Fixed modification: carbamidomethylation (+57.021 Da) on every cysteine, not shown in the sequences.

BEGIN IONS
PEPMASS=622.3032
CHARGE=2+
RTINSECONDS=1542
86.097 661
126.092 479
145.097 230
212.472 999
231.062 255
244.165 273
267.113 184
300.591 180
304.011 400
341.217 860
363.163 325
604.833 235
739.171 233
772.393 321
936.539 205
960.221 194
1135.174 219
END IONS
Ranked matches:
1. DDIQK[Acetyl]M[Oxidation]NPPK (fairly confident, 90%)
Mods: acetylation on K5 and oxidation on M6
Chemical formula: C52H86N14O19S
Monoisotopic mass: 1242.5914 Da
Matched intensity: 46%
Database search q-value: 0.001
Precursor neutral mass: 1242.592 Da
Residues the ladder does not order: I3-Q4, K5-N7, P9-K10
Peaks accounted for: immonium L/I = 86.097; immonium K(ac)-NH3 = 126.092; b2 = 231.062; y2 = 244.165; y3 = 341.217; y6 = 772.393

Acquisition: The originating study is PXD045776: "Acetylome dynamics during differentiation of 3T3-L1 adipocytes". Organism(s): Mus musculus. Experimental condition: strain: 3T3-L1; material: differentiating adipocyte cells; extract: acetyl-lysine peptide immunoaffinity enrichment. The digest was prepared with trypsin. Recorded on Q Exactive HF.